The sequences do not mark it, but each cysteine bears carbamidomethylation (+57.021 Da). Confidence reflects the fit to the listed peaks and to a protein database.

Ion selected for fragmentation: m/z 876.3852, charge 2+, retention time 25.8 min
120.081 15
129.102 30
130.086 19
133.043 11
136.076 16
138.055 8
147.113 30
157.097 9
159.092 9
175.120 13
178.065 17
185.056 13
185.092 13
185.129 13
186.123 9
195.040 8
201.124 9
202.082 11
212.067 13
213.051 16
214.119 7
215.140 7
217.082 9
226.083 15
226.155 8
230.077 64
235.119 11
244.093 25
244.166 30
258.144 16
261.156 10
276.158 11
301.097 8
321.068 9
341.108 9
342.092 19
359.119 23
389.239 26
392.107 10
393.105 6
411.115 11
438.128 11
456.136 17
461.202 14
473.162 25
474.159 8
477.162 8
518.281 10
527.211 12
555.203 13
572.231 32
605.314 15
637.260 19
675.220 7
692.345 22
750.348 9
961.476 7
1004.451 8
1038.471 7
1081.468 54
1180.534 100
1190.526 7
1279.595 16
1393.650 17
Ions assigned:
y1+ +K: 147.113
y2+ +E: 276.158
y3+ +L: 389.239
y4+ +E: 518.281
y5+ +S: 605.314
y6+ +S: 692.345
y9+ +N(-17.03)EY: 1081.468
y10+ +V: 1180.534
y11+ +V: 1279.595
y12+ +N: 1393.650
b2+ +DN: 230.077
b3+ +E: 359.119
b4+ +N: 473.162
b5+ +V: 572.231
y1-H2O+: 129.102
y1-NH3+: 130.086
y2-H2O+: 258.144
b2-H2O+: 212.067
b2-NH3+: 213.051
b3-H2O+: 341.108
b3-NH3+: 342.092
b4-NH3+: 456.136
b5-NH3+: 555.203
a2+: 202.082
int NV-CO: 186.123
int NV: 214.119
int SE: 217.082
int NE-H2O: 226.083
int NE: 244.093
int N(-17.03)EYS: 477.162
Y immonium: 136.076
Ranked matches: {"DNENVVN(-17.03)EYSSELEK": "moderate"}
Measured neutral mass: 1750.756 Da

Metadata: Derived from Homo sapiens. Digestion enzyme: trypsin. Setup: Q Exactive HF, HCD.